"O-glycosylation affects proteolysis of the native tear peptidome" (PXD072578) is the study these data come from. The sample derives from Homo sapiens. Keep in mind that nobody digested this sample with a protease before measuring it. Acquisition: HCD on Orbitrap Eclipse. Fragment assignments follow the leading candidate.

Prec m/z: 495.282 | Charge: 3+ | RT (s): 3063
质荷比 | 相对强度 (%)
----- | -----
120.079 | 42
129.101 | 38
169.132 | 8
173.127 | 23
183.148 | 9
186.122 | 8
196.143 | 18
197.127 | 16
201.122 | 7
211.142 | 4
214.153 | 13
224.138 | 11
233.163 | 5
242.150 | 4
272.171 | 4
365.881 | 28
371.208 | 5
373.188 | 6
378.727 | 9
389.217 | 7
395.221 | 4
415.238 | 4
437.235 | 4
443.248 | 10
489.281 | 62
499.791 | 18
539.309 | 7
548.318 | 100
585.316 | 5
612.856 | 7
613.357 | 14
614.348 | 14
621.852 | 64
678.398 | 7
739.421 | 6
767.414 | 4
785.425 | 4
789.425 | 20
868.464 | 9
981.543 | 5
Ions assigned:
548.318: y9++
621.852: y10++
489.281: precursor-H2O+++
120.079: immonium F
365.881: y9+++
173.127: internal SI-CO
499.791: y8++
214.153: a2
224.138: b2-H2O
443.248: y7++
378.727: y6++
868.464: y7-NH3
183.148: internal PL-CO
539.309: y4-NH3
389.217: b3
678.398: y11++
201.122: internal SI
739.421: y6-NH3
371.208: b3-H2O
981.543: y8-NH3
242.150: b2
272.171: y2
211.142: internal PL
Candidate sequences:
1. QLFPLESIRQPR (99%)
Modified residues: none
Matched intensity: 72%
Bonds covered: 7 of 11
Protein: Opiorphin prepropeptide (OPRPN, Q99935)
Taxon: Homo sapiens
Measured neutral mass: 1482.824 Da
Residues the ladder does not order: S7-Q10, P11-R12